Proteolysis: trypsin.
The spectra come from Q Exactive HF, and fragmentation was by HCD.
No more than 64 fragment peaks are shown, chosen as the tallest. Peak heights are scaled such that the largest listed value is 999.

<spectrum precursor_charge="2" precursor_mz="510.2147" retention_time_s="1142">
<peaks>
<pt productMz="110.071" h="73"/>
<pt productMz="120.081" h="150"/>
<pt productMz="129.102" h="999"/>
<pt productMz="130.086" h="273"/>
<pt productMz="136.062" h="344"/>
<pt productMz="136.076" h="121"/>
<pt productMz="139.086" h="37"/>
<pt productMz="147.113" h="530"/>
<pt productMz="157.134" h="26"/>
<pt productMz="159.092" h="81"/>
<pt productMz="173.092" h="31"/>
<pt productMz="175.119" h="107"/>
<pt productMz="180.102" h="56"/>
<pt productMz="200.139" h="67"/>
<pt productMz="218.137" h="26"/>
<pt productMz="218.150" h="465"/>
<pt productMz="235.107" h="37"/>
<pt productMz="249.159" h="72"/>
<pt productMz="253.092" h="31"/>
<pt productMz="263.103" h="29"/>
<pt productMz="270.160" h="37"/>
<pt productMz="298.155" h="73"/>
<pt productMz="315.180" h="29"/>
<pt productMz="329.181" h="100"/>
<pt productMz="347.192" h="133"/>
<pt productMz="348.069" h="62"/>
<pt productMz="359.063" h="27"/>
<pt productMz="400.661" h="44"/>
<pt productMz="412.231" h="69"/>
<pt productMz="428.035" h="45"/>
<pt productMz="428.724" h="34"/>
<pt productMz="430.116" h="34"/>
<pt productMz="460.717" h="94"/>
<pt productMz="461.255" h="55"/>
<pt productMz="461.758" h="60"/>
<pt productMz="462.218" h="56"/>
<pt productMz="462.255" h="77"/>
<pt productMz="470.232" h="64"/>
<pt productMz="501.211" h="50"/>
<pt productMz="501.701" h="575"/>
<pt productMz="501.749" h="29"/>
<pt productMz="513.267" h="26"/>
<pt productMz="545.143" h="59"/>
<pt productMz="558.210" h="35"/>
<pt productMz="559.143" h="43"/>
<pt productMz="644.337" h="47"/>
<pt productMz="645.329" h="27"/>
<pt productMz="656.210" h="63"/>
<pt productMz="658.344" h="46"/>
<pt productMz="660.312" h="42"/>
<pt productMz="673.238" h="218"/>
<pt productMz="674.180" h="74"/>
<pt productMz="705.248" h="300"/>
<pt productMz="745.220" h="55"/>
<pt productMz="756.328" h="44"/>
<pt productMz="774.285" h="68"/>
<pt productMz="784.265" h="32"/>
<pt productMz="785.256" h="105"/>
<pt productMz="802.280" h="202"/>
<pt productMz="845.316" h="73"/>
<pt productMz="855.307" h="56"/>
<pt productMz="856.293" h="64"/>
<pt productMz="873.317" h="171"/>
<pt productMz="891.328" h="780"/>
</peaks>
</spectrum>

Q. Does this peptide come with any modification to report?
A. Yes. Modification list: phosphorylation on Y3.

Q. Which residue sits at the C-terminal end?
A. K, lysine.

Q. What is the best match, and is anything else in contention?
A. KWY(+79.97)DEAK [99%]

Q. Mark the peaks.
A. 129.102 y(1)-H2O; 130.086 y(1)-NH3; 136.076 imm(Y); 147.113 y(1); 159.092 imm(W); 200.139 y(2)-H2O; 218.150 y(2); 298.155 b(2)-NH3; 315.180 b(2); 329.181 y(3)-H2O; 347.192 y(3); 359.063 Y(+79.97)D internal; 430.116 WY(+79.97) internal; 462.218 y(4); 501.211 prec-H2O++; 501.701 prec-NH3++; 545.143 WY(+79.97)D internal; 558.210 b(3); 559.143 Y(+79.97)DEA internal; 656.210 b(4)-NH3; 673.238 b(4); 705.248 y(5); 774.285 a(5); 784.265 b(5)-H2O; 785.256 b(5)-NH3; 802.280 b(5); 845.316 a(6); 855.307 b(6)-H2O; 856.293 b(6)-NH3; 873.317 b(6); 891.328 y(6)

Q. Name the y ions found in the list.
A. y1, y2, y3, y4, y5 and y6.

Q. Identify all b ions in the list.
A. b2, b3, b4, b5 and b6.